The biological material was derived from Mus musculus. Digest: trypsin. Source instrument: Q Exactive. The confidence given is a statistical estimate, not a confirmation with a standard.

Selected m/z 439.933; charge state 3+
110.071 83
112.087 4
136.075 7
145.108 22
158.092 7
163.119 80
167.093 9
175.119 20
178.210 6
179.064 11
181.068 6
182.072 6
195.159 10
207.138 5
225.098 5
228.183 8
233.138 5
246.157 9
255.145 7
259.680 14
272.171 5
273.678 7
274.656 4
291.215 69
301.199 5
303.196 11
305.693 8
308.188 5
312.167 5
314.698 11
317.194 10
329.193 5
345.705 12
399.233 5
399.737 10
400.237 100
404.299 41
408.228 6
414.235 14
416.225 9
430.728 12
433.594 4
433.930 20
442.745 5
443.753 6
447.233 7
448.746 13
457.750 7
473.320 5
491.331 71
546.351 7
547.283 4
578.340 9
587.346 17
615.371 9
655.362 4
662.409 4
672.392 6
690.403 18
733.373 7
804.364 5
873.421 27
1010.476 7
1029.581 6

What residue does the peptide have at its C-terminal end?
Lysine, symbol K.

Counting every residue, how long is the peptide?
The peptide has 8 residues.

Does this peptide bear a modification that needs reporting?
Yes, it is modified: an iTRAQ 4-plex tag on the N-terminus, an iTRAQ 4-plex tag on K1 and an iTRAQ 4-plex tag on K8.

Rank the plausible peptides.
1) (itraq4)-K(itraq4)ESGHSLK(itraq4) | firm, 99%

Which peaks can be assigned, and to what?
291.215 [y1]; 404.299 [y2]; 491.331 [y3]; 314.698 [y4(2+)]; 546.351 [b2]; 273.678 [b2(2+)]; 317.194 [b3(2+)]; 690.403 [b4]; 345.705 [b4(2+)]; 414.235 [b5(2+)]; 457.750 [b6(2+)]; 473.320 [y3-H2O]; 305.693 [y4-H2O(2+)]; 615.371 [b3-H2O]; 308.188 [b3-H2O(2+)]; 672.392 [b4-H2O]; 448.746 [b6-H2O(2+)]; 662.409 [a4]; 433.930 [precursor-H2O(3+)]; 225.098 [internal HS]; 110.071 [imm(H)]; 145.108 [whole tag]

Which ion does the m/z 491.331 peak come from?
The signal at m/z 491.331 corresponds to y3, namely the last 3 residues (SLK), charge 1+.

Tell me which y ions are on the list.
y1, y2, y3 and y4.

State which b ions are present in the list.
b2, b3, b4, b5 and b6.